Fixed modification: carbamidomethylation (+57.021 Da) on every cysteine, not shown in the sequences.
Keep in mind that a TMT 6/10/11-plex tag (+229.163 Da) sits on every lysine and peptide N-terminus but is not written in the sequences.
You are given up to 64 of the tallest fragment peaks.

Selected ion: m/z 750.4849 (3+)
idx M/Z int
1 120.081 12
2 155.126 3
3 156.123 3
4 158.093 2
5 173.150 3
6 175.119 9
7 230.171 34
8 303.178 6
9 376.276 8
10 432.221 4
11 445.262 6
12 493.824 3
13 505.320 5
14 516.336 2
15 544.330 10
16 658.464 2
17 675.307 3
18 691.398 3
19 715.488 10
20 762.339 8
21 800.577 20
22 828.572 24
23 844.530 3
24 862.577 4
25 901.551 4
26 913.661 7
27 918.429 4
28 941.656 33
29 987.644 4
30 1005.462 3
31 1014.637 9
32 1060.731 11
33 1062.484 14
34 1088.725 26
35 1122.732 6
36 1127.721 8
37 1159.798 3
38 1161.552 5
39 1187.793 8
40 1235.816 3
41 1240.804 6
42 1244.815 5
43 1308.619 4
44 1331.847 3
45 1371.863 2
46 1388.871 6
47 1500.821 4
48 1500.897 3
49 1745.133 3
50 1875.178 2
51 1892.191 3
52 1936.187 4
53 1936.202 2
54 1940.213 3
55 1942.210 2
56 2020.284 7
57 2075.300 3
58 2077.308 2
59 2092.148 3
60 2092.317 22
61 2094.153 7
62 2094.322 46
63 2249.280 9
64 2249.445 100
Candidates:
1) GAKEGIILFKEK - near certain, 99%
Mods: only the fixed ones
Formula: C94[13C]16H185N19[15N]4O25
Monoisotopic mass: 2248.4330 Da
Error: -0.1 ppm
Share of listed intensity explained: 37%
Species: Homo sapiens
Order taken from the database: G1-K3
Labelled peaks: {"imm. F": 120.08, "whole tag": 230.17, "y1": 376.28, "y2": 505.32, "b3": 715.49, "b4": 844.53, "y3": 862.58, "b5": 901.55, "b6": 1014.64, "y5": 1122.73, "b7": 1127.72, "y6": 1235.82, "b8": 1240.80, "b10": 1745.13, "p": 2249.45}

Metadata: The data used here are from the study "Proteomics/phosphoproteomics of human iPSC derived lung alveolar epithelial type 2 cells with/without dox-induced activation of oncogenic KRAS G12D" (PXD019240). The material is from Homo sapiens. Recorded for this sample: strain: iPSC line with NKX2-1 GFP and SFTPC tdTomato reporters; material: iPSC-derived alveolar epithelial type 2 cells; genotype: doxycycline-inducible KRAS G12D in AAVS1; extract: whole proteome; tmt mix: doxycycline vs vehicle. Peptides were generated by digestion with trypsin. MS used: Q Exactive HF-X. Multiply charged fragments may be listed at their singly charged m/z, since the data were charge-deconvoluted.